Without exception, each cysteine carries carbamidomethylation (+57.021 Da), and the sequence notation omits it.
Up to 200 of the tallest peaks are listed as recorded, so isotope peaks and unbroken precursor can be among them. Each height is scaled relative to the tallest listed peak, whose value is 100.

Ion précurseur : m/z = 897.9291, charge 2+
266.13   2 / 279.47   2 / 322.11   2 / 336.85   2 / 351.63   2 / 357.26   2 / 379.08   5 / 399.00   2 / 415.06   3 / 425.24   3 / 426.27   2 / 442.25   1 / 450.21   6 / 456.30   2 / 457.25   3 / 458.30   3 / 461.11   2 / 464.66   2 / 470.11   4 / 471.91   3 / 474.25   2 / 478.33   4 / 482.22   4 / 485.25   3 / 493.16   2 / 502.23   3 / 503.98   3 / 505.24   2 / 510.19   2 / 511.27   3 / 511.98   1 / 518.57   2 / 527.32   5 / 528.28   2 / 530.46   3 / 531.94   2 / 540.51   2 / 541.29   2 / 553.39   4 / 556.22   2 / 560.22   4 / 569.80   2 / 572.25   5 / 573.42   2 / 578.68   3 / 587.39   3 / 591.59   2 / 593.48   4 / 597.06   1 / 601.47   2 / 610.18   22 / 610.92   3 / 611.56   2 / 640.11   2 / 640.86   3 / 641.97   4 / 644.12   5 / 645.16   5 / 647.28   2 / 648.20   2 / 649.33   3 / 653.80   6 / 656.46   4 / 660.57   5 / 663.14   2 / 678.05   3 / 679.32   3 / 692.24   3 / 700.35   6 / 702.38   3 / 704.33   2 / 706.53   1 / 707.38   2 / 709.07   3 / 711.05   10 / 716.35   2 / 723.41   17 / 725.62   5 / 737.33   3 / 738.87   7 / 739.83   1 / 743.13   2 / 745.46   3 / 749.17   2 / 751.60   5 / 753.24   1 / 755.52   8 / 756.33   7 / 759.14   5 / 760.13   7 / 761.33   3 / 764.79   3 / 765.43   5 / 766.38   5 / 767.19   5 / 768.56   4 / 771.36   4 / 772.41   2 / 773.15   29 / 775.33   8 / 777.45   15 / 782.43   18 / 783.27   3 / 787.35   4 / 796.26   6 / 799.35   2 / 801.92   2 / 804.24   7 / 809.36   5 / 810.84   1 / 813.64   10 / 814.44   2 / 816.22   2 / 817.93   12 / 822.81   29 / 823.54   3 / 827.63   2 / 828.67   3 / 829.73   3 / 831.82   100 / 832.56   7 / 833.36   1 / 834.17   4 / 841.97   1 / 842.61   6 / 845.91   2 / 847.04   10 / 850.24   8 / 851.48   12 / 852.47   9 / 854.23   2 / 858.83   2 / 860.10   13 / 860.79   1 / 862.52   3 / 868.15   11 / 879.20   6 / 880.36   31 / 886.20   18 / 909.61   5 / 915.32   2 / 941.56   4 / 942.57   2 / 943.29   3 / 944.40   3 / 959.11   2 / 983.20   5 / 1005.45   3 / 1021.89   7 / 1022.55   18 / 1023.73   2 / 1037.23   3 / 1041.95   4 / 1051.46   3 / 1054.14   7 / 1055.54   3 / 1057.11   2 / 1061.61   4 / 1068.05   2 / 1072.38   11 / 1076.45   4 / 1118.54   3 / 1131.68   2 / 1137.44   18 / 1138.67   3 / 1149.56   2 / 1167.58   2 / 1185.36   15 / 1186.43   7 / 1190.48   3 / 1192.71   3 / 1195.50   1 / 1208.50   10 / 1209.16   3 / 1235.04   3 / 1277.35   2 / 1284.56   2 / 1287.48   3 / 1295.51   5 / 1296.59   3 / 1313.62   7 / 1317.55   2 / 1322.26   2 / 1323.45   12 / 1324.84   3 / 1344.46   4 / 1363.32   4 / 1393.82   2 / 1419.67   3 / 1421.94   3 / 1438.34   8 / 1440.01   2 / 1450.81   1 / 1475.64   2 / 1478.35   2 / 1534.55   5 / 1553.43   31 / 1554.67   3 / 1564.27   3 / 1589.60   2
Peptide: LQDDDADLGELGAHLVGG
Certainty: 99%
Modifications: none | Calculated mass: 1793.8432 Da | Precursor error: +0.3 ppm | Bonds covered: 13 of 17 | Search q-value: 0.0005 | Species: Oryza sativa | Measured neutral mass: 1793.844 Da
Explained peaks: b(16)²⁺ = 831.82, y(16) = 1553.43, b(7) = 773.15, y(7) = 610.18, y(11) = 1022.55, b(15)²⁺ = 782.43, b(8) = 886.20, y(12) = 1137.44, y(8) = 723.41, y(16)²⁺ = 777.45, b(11) = 1185.36, y(14) = 1323.45, b(10) = 1072.38, b(8)-H2O = 868.15, y(13) = 1208.50, y(15) = 1438.34, b(11)+i = 1186.43, b(13)-H2O = 1295.51, y(5) = 482.22, y(13)-H2O = 1190.48, b(13)-H2O+i = 1296.59, b(9) = 943.29, y(11)+i = 1023.73, b(6)-H2O = 640.11

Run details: Sampled organism(s): Oryza sativa. Shotgun proteogenomics of undifferentiated cultured rice cells to build a proteome database that maps peptides to the rice genome and finds novel gene features. Tryptic digests were analysed unfractionated or after strong cation exchange or isoelectric focusing fractionation. Recorded for this sample: material: undifferentiated cultured cells; extract: tryptic digest; fraction: SCX fraction 1. Proteolysis was carried out with trypsin. The instrument used was LTQ Orbitrap. Fragment m/z values are accurate only to about 0.5.